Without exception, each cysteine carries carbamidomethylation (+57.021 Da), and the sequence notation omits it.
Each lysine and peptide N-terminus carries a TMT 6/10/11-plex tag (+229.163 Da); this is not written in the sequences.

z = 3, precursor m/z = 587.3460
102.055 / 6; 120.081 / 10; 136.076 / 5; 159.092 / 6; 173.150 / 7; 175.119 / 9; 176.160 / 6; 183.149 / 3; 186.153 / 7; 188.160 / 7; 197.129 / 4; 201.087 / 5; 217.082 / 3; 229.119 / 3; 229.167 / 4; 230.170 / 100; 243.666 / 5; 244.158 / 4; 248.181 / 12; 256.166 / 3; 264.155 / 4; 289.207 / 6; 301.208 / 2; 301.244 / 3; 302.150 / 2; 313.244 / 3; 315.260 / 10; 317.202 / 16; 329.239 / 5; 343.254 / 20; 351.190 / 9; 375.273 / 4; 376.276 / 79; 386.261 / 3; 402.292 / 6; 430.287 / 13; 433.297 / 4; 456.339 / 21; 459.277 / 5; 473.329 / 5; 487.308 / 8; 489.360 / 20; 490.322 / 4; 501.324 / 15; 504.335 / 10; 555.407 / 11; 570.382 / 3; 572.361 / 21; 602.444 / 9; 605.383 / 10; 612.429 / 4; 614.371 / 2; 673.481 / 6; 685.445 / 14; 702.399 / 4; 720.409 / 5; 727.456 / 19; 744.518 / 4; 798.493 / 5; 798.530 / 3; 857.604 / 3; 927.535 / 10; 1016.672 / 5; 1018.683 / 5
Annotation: {"376.276": "y1", "504.335": "y2", "605.383": "y3", "720.409": "y4", "343.254": "b1", "456.339": "b2", "555.407": "b3", "612.429": "b4", "727.456": "b5", "798.493": "b6", "927.535": "b7", "487.308": "y2-NH3", "244.158": "y2-NH3^2", "702.399": "y4-H2O", "315.260": "a1", "102.055": "immonium E", "230.170": "whole tag"}
Best match: LLVGDAEIDTQK
Assignment confidence: 99%
Could also be: nothing close
Modifications: only the fixed ones
Monoisotopic mass: 1759.0133 Da
Explained intensity: 52%
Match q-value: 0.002
Stretches of unproven order: none

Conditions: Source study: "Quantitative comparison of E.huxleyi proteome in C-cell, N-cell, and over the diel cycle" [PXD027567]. The sample was sourced from Emiliania huxleyi. Enzyme used for proteolysis: trypsin. Fragmentation: HCD; instrument: Q Exactive HF.